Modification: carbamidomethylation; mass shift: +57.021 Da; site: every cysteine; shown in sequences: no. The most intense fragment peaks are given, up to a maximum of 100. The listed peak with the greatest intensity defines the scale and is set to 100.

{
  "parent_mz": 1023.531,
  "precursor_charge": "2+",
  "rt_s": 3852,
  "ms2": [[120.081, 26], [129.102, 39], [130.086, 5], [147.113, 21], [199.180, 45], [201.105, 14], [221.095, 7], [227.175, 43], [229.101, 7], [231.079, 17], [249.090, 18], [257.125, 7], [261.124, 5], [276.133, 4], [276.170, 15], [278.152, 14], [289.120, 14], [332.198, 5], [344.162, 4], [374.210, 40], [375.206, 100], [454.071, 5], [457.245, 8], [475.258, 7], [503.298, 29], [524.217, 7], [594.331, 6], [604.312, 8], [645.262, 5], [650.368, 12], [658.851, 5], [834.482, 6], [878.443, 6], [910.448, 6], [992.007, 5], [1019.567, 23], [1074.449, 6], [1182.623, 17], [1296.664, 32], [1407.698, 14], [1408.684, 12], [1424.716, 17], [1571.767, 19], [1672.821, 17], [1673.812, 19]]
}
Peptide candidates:
- LIM[Oxidation]TFQNYGQALFKPMK [very high]
Modifications: oxidation on M3
Chemical formula: C95H148N22O24S2
Calculated monoisotopic mass: 2045.0478 Da
Matched intensity: 89%
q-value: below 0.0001
Protein match: Extracellular serine/threonine protein kinase FAM20C (FAM20C, Q8IXL6)
Order taken from the database: G9-Q10, A11-L12
Assigned peaks: 120.08 [imm(F)], 129.10 [y1-H2O], 130.09 [y1-NH3], 147.11 [y1], 199.18 [a2], 201.11 [internal PM-CO], 221.10 [internal M[Oxidation]T-CO], 227.18 [b2], 229.10 [internal PM], 231.08 [internal M[Oxidation]T-H2O], 249.09 [internal M[Oxidation]T], 257.13 [internal GQA], 261.12 [y2-NH3], 276.13 [internal FQ], 276.17 [internal FK], 278.15 [y2], 332.20 [internal ALF], 374.21 [b3], 375.21 [y3], 457.25 [b4-H2O], 475.26 [b4], 503.30 [y4], 524.22 [internal M[Oxidation]TFQ], 604.31 [b5-H2O], 650.37 [y5], 834.48 [y7], 878.44 [y15-CH4SO++], 910.45 [y15++], 1019.57 [y9], 1182.62 [y10], 1296.66 [y11], 1407.70 [y12-NH3], 1424.72 [y12], 1672.82 [y14], 1673.81 [y14 isotope]

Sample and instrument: Organism(s): Homo sapiens. Experimental condition: strain: HepG2; material: cells; genotype: FLAG-tagged Fam20C overexpression; extract: anti-FLAG immunoprecipitation, in-gel digest. Proteins were cut into peptides with trypsin. The instrument was Q Exactive, and the fragmentation method was HCD.